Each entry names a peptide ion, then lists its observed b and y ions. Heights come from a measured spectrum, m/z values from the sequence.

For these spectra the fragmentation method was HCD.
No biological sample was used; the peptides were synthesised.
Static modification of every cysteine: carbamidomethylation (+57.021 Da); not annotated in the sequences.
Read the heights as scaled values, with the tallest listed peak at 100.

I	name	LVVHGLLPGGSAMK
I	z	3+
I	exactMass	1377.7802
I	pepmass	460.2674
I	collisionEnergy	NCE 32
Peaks
> 147.11;12 = y1
> 213.16;5 = b2
> 278.15;10 = y2
> 324.16;100 = y7++
> 349.19;5 = y3
> 436.22;3 = y4
> 449.29;6 = b4
> 493.24;11 = y5
> 506.31;36 = b5
> 534.29;7 = y11++
> 550.27;60 = y6
> 583.82;1 = y12++
> 619.39;66 = b6
> 647.32;81 = y7
> 732.48;17 = b7
> 760.40;2 = y8
> 930.51;4 = y10

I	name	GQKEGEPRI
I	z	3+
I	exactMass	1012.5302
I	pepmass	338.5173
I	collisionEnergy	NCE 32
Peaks
> 132.10;2 = y1
> 186.09;5 = b2
> 193.13;10 = y3++
> 288.20;10 = y2
> 385.26;100 = y3
> 414.73;2 = y7++
> 443.22;2 = b4
> 500.25;4 = b5
> 514.30;2 = y4
> 571.32;15 = y5
> 700.36;16 = y6

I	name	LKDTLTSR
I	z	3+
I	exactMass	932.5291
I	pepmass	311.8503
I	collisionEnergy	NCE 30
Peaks
> 175.12;28 = y1
> 182.10;3 = y3++
> 242.19;5 = b2
> 262.15;41 = y2
> 357.21;7 = b3
> 363.20;100 = y3
> 458.26;15 = b4
> 476.28;3 = y4
> 577.33;4 = y5
> 692.36;4 = y6

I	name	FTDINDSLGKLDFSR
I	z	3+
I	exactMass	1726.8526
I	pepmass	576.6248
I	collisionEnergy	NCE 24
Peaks
> 249.12;20 = b2
> 364.15;5 = b3
> 409.22;3 = y3
> 411.73;2 = y7++
> 511.79;4 = y9++
> 524.25;2 = y4
> 569.30;3 = y10++
> 626.32;20 = y11++
> 637.33;3 = y5
> 682.86;15 = y12++
> 740.38;100 = y13++
> 790.90;39 = y14++
> 822.45;2 = y7

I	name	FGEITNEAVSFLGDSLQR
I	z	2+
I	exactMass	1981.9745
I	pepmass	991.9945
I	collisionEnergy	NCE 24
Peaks
> 175.12;8 = y1
> 205.10;4 = b2
> 303.18;6 = y2
> 334.14;25 = b3
> 416.26;4 = y3
> 447.22;11 = b4
> 503.29;16 = y4
> 548.27;7 = b5
> 618.32;8 = y5
> 662.31;6 = b6
> 675.34;51 = y6
> 768.89;2 = y14++
> 788.43;27 = y7
> 791.36;14 = b7
> 825.43;2 = y15++
> 862.39;14 = b8
> 935.49;29 = y8
> 961.46;19 = b9
> 1022.53;100 = y9
> 1048.49;5 = b10
> 1121.59;41 = y10
> 1192.63;40 = y11
> 1195.56;2 = b11
> 1308.65;6 = b12
> 1321.67;15 = y12
> 1435.72;20 = y13
> 1480.70;2 = b14
> 1536.77;28 = y14
> 1649.85;2 = y15